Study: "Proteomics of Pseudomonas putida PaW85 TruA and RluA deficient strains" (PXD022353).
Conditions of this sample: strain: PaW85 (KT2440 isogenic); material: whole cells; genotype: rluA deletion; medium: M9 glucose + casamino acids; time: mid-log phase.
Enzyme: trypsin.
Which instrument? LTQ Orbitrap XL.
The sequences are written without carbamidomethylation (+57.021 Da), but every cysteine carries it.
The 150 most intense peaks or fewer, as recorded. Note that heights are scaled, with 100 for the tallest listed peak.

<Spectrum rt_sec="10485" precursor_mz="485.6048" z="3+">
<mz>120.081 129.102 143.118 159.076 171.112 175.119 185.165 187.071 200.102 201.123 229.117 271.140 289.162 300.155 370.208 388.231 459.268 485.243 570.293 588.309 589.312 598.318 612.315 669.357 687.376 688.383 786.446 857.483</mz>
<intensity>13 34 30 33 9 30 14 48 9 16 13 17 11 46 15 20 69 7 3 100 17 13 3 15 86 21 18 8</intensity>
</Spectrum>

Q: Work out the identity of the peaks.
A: y1 +R (175.12), y2 +N (289.16), y3 +V (388.23), y4 +A (459.27), y5 +E (588.31), y6 +V (687.38), y7 +V (786.45), y8 +A (857.48), b2 +DA (187.07), b3 +L (300.16), b7 (598.32), b8 +A (669.36), y5-H2O (570.29), a2 (159.08), int AV-CO (143.12), int AV (171.11), int GAA (200.10), int VE-CO (201.12), int VE (229.12), int GAAA (271.14), y5 iso1 (589.31), y6 iso1 (688.38)

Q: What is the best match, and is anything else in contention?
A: DALVGAAAVVEAVNR
Reliability: confident, 99%

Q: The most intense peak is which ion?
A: The m/z 588.309 peak is y5, meaning the last 5 residues (EAVNR), charge 1+.